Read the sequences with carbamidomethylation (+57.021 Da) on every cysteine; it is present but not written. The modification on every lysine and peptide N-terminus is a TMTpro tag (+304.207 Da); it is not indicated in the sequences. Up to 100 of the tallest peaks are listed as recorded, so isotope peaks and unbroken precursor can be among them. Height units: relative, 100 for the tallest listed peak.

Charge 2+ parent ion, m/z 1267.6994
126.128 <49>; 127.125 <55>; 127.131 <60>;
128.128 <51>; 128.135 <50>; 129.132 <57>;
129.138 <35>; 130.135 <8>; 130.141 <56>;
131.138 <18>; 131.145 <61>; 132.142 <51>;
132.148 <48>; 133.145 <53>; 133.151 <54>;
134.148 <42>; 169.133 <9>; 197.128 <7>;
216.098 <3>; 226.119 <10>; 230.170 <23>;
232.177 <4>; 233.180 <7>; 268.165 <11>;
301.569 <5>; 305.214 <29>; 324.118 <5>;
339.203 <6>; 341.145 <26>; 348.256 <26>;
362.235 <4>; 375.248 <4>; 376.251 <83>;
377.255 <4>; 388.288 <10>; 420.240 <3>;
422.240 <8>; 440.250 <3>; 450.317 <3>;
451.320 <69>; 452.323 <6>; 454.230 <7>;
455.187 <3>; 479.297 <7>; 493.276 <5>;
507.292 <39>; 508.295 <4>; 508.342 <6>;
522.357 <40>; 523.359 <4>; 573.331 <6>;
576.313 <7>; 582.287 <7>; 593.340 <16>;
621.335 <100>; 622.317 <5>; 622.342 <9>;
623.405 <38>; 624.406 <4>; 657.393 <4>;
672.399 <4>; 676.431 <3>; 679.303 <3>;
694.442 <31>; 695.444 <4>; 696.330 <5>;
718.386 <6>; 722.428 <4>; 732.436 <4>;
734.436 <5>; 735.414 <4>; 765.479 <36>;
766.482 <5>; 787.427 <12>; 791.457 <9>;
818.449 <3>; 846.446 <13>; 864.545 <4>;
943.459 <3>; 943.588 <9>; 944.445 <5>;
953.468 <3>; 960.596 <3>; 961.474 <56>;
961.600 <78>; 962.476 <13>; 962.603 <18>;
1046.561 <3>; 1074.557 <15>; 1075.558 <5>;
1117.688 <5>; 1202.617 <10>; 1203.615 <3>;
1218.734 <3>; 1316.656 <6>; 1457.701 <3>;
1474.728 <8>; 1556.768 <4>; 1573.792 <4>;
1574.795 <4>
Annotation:
451.320	y(1)
522.357	y(2)
623.405	y(3)
694.442	y(4)
765.479	y(5)
864.545	y(6)
961.600	y(7)
1117.688	y(9)
1218.734	y(10)
376.251	b(1)
507.292	b(2)
621.335	b(3)
718.386	b(4)
846.446	b(5)
961.474	b(6)
1074.557	b(7)
1202.617	b(8)
1316.656	b(9)
1474.728	b(11)
1573.792	b(12)
676.431	y(4)-H2O
943.588	y(7)-H2O
943.459	b(6)-H2O
944.445	b(6)-NH3
1457.701	b(11)-NH3
1556.768	b(12)-NH3
348.256	a(1)
479.297	a(2)
593.340	a(3)
818.449	a(5)
1046.561	a(7)
169.133	internal-VP-CO
197.128	internal-VP
216.098	internal-NT
226.119	internal-PQ
268.165	internal-PVA
339.203	internal-PVAA
341.145	internal-PQD
440.250	internal-PVAAT
454.230	internal-PQDL
455.187	internal-NPQD
582.287	internal-PQDLQ
696.330	internal-PQDLQN
305.214	whole tag
126.128	tag reporter
127.125	tag reporter
127.131	tag reporter
128.128	tag reporter
128.135	tag reporter
129.132	tag reporter
129.138	tag reporter
130.135	tag reporter
130.141	tag reporter
131.138	tag reporter
131.145	tag reporter
132.142	tag reporter
132.148	tag reporter
133.145	tag reporter
133.151	tag reporter
134.148	tag reporter
377.255	b(1) iso1
452.323	y(1) iso1
508.295	b(2) iso1
523.359	y(2) iso1
622.342	b(3) iso1
624.406	y(3) iso1
695.444	y(4) iso1
766.482	y(5) iso1
962.476	b(6) iso1
962.603	y(7) iso1
1075.558	b(7) iso1
1203.615	b(8) iso1
1574.795	b(12) iso1
Sequence: AMNPQDLQNTGVPVAATAK (0.99)
Mods: only the fixed ones
Precursor mass error: +0.9 ppm
Intensity explained: 91%
Bond coverage: 18 of 18
Order taken from the database: none

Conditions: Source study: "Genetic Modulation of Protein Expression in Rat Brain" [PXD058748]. The sample material stems from Rattus norvegicus. Recorded for this sample: material: whole brain. The proteins were cleaved with trypsin. For these measurements the instrument was Orbitrap Fusion and fragmentation was done by HCD.